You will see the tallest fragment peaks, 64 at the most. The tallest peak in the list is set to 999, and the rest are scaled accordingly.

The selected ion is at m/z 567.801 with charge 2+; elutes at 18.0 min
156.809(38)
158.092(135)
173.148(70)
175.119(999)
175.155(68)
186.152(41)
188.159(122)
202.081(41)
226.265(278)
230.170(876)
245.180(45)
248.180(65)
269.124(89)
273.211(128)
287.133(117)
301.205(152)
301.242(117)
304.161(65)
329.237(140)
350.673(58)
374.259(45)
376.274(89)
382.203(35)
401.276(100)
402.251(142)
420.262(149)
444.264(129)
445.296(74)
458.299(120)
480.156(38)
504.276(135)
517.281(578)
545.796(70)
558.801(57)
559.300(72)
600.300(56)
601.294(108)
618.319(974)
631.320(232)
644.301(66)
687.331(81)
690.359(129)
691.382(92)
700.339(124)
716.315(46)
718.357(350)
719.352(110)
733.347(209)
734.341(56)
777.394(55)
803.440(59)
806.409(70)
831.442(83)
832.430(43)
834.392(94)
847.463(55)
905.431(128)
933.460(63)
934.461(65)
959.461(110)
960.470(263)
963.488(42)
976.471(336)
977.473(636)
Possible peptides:
1. (tmt)-ATN(deam)NSLER, 99%
Calculated monoisotopic mass: 1133.5880 Da; Matched intensity: 58%; Cleavages seen: 7 of 7; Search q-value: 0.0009; Source protein: Ubiquitin carboxyl-terminal hydrolase 5 (USP5, P45974); Protein positions: 747-754; Protein's organism: Homo sapiens; Precursor neutral mass: 1133.587 Da; Stretches of unproven order: none
Fragment ions:
- 175.119: y_1
- 304.161: y_2
- 504.276: y_4
- 618.319: y_5
- 733.347: y_6
- 834.392: y_7
- 301.205: b_1
- 402.251: b_2
- 517.281: b_3
- 631.320: b_4
- 718.357: b_5
- 831.442: b_6
- 158.092: y_1-17
- 287.133: y_2-17
- 601.294: y_5-17
- 716.315: y_6-17
- 700.339: b_5-18
- 273.211: a_1
- 374.259: a_2
- 690.359: a_5
- 803.440: a_6
- 558.801: parent-18^2
- 202.081: int. NS
- 230.170: tag ion
- 559.300: parent-18^2 isotope

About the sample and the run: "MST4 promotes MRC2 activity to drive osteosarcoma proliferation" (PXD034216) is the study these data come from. The sample originates from Homo sapiens. Sample conditions: strain: SaOS-2; material: osteosarcoma cells; tmt mix: MST4 overexpression and empty vector control, three replicates each. Protease for the digest: trypsin. Acquisition: HCD on Orbitrap Fusion.